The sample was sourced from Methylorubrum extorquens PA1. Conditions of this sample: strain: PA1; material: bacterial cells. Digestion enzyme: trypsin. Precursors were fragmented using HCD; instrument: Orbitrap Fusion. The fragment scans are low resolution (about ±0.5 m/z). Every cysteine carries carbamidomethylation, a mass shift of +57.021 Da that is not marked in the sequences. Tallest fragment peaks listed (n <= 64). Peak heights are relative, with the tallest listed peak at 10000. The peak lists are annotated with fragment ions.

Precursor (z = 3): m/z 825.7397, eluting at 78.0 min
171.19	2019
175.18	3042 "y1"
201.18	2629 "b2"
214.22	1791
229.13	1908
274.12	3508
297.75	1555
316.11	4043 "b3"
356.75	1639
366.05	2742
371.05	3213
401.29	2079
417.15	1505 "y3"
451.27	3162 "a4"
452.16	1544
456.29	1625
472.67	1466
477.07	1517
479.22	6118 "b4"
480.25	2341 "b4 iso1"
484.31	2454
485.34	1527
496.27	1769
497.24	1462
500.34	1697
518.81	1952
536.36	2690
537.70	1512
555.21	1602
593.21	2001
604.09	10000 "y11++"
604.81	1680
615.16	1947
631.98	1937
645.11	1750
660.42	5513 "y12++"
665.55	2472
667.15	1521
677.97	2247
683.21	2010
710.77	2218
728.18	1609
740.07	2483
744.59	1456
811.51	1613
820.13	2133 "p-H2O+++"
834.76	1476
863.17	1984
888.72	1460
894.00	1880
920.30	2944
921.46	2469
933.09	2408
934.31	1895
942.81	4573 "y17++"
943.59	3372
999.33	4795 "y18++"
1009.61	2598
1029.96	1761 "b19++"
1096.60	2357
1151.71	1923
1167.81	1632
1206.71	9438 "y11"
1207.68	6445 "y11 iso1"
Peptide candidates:
  ISDYICMDGTIPTGQLGHVLER (90%)
Mods: only the fixed ones; Chemical formula: C106H171N29O35S2; Calculated mass: 2474.1934 Da; Matched intensity: 41%; Bonds covered: 8 of 21; From protein: FAD-binding oxidoreductase (BK022_08880, A0A1S1P747); Residues: 345-366; Residues the ladder does not order: I1-S2, C6-T10, P12-V19, L20-E21